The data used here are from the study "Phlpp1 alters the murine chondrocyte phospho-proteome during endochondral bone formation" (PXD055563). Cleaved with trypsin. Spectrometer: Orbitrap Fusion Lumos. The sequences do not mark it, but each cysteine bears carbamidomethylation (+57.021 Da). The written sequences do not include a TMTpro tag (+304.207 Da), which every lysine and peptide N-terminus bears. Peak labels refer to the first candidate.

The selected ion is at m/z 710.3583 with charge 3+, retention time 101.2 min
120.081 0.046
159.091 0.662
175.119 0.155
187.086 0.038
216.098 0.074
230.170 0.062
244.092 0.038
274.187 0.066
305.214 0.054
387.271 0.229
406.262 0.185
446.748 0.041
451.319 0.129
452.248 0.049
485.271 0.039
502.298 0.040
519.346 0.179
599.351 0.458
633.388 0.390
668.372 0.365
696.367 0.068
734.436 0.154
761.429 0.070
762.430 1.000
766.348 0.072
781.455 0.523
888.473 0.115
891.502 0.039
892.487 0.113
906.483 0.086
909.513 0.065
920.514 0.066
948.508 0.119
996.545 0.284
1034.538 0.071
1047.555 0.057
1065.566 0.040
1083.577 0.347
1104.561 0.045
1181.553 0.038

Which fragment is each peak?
{"y1": 175.12, "y2": 274.19, "y3": 387.27, "y4": 502.30, "y5": 599.35, "y6": 766.35, "y10": 1181.55, "b1": 406.26, "b2": 519.35, "b3": 633.39, "b4": 762.43, "b5": 948.51, "y4-17": 485.27, "y6-98": 668.37, "y7-98": 781.46, "y8-98": 909.51, "y9-98": 996.55, "y10-98": 1083.58, "b7-18": 1104.56, "a4": 734.44, "a5": 920.51, "internal-SQ": 216.10, "internal-NE": 244.09, "immonium W": 159.09, "whole tag": 305.21}

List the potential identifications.
TLNEWSSQIS(+79.97)PDLVR
Posterior probability: 0.99

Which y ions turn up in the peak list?
y1, y2, y3, y4, y5, y6 and y10.

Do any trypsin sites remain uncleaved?
It has none.

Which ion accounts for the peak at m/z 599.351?
m/z 599.351 is y5: the last 5 residues (PDLVR), charge 1+.

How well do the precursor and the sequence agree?
The calculated m/z equals 710.3582; accordingly, the error equals +0.2 ppm.